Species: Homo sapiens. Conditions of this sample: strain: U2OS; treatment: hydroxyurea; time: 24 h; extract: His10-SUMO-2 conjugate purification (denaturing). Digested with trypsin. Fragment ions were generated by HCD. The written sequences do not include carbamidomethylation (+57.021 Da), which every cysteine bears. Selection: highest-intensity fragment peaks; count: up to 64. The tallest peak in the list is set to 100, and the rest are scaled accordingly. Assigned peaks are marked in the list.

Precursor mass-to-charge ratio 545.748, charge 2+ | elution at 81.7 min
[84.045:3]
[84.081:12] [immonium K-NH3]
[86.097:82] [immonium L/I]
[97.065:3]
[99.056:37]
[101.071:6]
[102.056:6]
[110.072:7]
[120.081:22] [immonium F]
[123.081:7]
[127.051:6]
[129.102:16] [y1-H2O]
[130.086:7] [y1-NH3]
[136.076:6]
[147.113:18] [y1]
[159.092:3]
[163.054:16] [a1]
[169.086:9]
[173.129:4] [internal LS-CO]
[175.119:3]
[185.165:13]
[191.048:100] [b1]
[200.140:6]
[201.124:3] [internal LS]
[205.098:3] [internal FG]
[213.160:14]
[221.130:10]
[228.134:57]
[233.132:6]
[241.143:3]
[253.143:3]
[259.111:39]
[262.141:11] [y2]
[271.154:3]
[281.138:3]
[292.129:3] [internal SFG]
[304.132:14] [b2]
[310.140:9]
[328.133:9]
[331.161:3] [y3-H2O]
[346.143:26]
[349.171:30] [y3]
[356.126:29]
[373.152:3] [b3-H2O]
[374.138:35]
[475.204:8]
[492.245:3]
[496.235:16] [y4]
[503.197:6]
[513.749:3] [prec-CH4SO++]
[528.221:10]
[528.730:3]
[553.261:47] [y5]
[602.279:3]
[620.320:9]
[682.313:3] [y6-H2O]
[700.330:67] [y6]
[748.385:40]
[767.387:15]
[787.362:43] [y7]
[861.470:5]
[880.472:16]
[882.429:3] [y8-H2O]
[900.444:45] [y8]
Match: [Carbamyl]-M[Oxidation]LSFGFSDK, probability 99%
Elemental formula: C48H71N11O16S
Share of listed intensity explained: 55%
From protein: MORC family CW-type zinc finger protein 3 (MORC3, Q14149)
Position in protein: 80-88
Protein's organism: Homo sapiens
Neutral mass: 1089.481 Da
Order not shown by the fragments: none